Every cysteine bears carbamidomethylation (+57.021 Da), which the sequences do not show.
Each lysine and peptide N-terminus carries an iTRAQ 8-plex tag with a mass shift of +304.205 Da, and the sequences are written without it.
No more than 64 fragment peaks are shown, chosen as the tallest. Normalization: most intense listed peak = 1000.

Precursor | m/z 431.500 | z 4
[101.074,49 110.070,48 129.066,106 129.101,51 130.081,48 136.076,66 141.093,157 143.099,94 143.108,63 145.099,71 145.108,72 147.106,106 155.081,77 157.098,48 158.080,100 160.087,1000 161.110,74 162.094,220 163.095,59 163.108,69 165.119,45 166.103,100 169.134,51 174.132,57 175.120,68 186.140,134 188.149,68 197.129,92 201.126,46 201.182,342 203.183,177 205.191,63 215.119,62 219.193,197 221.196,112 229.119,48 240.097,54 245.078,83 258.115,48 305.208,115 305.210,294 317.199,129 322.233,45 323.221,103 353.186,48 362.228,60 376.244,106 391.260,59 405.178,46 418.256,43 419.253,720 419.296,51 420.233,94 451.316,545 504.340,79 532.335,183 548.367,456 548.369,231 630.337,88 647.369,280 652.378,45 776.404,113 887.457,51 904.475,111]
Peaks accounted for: cleaved tag at 305.210; a1+ at 391.260; b1+ at 419.253; y1+ at 451.316; a2+ at 504.340; b2+ at 532.335; y2+ at 548.369; b3-NH3+ at 630.337; b3+ at 647.369; b4+ at 776.404; b5+ at 904.475
Interpretation: NLDEQLSAPK - very high
Formula: C61[13C]14H127N19[15N]2O24; Calculated monoisotopic mass: 1721.9773 Da; Explained intensity: 32%; Bonds covered: 7 of 9; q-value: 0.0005; Protein match: CCR4-NOT transcription complex subunit 1 (Cnot1, Q6ZQ08); Residues: 1310-1319; Organism: Mus musculus; Residues the ladder does not order: L6-A8

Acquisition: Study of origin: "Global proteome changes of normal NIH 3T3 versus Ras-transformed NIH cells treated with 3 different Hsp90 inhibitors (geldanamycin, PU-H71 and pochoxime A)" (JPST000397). Derived from Mus musculus. Conditions of this sample: material: cultured fibroblast cells; time: 24 h treatment; medium: DMEM with 10% fetal bovine serum; mixed in run: normal NIH-3T3 and Ras-transformed NIH-3T3 cells treated with vehicle (DMSO), geldanamycin, PU-H71 or pochoxime A. enzyme=trypsin. Recorded on TripleTOF 5600.